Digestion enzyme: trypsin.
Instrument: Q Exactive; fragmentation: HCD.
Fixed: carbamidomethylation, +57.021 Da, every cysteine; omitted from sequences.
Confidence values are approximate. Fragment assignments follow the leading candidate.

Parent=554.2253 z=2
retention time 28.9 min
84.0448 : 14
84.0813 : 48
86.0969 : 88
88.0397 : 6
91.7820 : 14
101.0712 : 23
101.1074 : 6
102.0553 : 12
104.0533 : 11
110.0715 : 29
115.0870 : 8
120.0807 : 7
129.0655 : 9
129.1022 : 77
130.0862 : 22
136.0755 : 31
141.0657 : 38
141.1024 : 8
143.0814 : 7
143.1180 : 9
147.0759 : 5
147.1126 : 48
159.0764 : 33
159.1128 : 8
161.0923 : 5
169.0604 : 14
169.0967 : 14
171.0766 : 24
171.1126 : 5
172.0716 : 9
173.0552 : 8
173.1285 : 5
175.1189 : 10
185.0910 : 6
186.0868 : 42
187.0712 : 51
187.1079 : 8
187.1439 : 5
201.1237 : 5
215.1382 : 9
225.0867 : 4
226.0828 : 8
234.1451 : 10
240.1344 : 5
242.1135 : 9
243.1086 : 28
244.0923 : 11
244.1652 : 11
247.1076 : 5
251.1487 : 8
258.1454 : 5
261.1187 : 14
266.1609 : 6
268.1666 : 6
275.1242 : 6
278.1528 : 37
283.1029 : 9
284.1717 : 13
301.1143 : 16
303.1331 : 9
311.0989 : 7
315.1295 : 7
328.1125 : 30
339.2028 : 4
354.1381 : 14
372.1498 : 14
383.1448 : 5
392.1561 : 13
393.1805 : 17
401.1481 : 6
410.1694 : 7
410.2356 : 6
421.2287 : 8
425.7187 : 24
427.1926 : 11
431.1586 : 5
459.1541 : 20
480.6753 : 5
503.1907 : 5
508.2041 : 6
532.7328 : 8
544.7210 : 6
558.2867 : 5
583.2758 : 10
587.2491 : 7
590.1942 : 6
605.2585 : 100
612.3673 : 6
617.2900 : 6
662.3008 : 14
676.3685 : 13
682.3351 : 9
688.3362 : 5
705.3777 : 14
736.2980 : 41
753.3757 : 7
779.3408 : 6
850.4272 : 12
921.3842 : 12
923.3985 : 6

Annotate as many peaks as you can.
147.1126	y1 +K
278.1528	y2 +M
393.1805	y3 +D
508.2041	y4 +D
605.2585	y5 +P
303.1331	y5^2+
736.2980	y6 +M
921.3842	y8 +GQ
187.0712	b2 +AD
244.0923	b3 +G
372.1498	b4 +Q
503.1907	b5 +M
129.1022	y1-H2O
130.0862	y1-NH3
587.2491	y5-H2O
169.0604	b2-H2O
226.0828	b3-H2O
354.1381	b4-H2O
159.0764	a2
301.1143	internal DGQ
328.1125	internal PDD
459.1541	internal MPDD
84.0448	Q-NH3 immonium
84.0813	K-NH3 immonium
88.0397	D immonium
101.0712	Q immonium
101.1074	K immonium
104.0533	M immonium

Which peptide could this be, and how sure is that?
{"ADGQMPDDMK": 0.99}

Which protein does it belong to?
Rhodopsin kinase GRK1 (Grk1, Q9WVL4), residues 536 to 545.

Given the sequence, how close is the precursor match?
Theory gives m/z 554.2259; the error is then -1.1 ppm.

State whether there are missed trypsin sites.
No missed cleavages.